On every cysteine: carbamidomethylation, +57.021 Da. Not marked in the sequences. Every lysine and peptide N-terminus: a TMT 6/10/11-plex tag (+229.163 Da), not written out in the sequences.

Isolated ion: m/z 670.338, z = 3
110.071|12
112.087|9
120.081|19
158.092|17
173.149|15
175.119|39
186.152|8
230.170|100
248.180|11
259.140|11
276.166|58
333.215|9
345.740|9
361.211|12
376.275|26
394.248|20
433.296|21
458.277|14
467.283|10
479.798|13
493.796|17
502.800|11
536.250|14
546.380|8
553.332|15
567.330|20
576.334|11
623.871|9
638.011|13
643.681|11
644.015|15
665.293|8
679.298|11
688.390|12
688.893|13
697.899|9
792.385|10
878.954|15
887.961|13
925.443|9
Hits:
- MKS(+79.97)QAFIEMETR	very high, 99%
Molecular formula: C78[13C]8H144N19[15N]2O27PS2; Theoretical neutral mass: 2007.9929 Da; Share of listed intensity explained: 60%; Bond coverage: 6 of 11; Source protein: Matrin-3 (MATR3, P43243); Location: 531-542; Observed mass: 2007.992 Da; Order not shown by the fragments: K2-A5, F6-I7, M9-E10
Peak labels:
- 230.170: intact tag
- 276.166: y2
- 175.119: y1
- 567.330: b6-H3PO4²⁺
- 394.248: b3-H3PO4²⁺
- 120.081: Imm-F
- 493.796: b5-H3PO4²⁺
- 158.092: y1-NH3
- 536.250: y4
- 458.277: b4-H3PO4²⁺
- 688.893: b8-H3PO4²⁺ iso1
- 688.390: b8-H3PO4²⁺
- 361.211: b1
- 259.140: y2-NH3
- 623.871: b7-H3PO4²⁺
- 333.215: a1
- 925.443: y7
- 112.087: Imm-R-NH3
- 665.293: y5

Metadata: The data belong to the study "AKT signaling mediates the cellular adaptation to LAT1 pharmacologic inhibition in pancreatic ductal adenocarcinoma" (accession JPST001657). Sample origin: Homo sapiens. Cell lysates digested, labelled with tandem mass tags, phosphopeptides enriched by immobilized metal affinity chromatography (stepwise elution fractions); LC-MS/MS on a Q Exactive with MS2-based TMT quantitation. Protease: trypsin. Data were collected on Q Exactive.